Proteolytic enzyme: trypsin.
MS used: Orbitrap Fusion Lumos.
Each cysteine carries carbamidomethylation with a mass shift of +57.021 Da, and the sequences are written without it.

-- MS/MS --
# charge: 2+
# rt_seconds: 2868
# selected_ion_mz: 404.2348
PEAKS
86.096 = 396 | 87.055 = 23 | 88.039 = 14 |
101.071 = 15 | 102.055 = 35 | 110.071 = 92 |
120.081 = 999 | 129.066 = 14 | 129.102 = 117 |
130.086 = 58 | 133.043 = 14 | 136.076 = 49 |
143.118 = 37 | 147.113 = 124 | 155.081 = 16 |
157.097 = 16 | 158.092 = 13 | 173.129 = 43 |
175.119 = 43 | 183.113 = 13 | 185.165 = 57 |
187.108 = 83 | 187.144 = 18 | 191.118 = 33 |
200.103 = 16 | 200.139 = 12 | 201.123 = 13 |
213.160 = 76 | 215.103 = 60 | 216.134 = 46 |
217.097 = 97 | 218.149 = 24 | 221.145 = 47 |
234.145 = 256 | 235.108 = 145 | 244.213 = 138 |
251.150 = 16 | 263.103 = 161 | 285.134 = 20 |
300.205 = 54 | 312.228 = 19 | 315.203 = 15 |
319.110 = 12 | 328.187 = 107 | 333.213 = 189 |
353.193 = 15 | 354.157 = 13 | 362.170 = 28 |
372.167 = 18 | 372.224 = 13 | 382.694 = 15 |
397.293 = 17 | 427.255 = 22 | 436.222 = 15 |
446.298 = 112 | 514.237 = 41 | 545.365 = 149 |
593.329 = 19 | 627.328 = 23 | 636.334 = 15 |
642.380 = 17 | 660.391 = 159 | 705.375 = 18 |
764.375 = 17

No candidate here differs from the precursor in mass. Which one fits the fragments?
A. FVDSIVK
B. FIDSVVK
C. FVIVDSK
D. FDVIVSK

FDVIVSK, option D. Tally of matched b and y ions: 4 for A, 2 for B, 3 for C and 8 for D.

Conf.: 99%
Peak labels:
* 147.113 = y1
* 234.145 = y2
* 333.213 = y3
* 446.298 = y4
* 545.365 = y5
* 660.391 = y6
* 263.103 = b2
* 362.170 = b3
* 129.102 = y1-H2O
* 130.086 = y1-NH3
* 216.134 = y2-H2O
* 315.203 = y3-H2O
* 642.380 = y6-H2O
* 235.108 = a2
* 185.165 = internal VI-CO
* 187.108 = internal VS
* 213.160 = internal VI
* 215.103 = internal DV
* 312.228 = internal VIV
* 328.187 = internal DVI
* 427.255 = internal DVIV
* 86.096 = immonium L/I
* 88.039 = immonium D
* 120.081 = immonium F